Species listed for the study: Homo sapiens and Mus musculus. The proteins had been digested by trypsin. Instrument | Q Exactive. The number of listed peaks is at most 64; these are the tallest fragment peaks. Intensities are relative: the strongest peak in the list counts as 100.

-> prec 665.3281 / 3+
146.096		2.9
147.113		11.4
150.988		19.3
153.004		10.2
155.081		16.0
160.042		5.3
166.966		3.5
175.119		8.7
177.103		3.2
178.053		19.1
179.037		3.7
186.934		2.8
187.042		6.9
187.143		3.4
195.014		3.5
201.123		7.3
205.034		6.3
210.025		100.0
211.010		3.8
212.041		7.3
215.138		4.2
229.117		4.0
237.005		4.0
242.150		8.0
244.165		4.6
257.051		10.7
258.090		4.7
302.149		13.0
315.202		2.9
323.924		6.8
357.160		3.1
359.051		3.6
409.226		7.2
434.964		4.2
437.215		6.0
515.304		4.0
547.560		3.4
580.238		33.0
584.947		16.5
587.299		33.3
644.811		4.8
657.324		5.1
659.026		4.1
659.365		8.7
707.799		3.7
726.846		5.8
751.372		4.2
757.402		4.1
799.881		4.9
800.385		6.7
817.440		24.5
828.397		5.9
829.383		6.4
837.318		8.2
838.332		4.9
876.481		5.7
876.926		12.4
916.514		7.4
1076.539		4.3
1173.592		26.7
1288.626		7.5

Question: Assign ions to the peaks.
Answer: 147.113: y_1, 817.440: y_7, 409.226: y_7++, 916.514: y_8, 1076.539: y_9, 1173.592: y_10, 587.299: y_10++, 1288.626: y_11, 644.811: y_11++, 799.881: y_13++, 828.397: y_14++, 876.926: y_15++, 584.947: y_15+++, 242.150: b_3, 302.149: internal PGF, 357.160: internal PC[Carbamidomethyl]V, 580.238: internal PGFYD, 800.385: y_13++ isotope

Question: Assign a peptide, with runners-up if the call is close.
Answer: AGLPGFYDPC[Carbamidomethyl]VGEEKNLK (prob. 99%)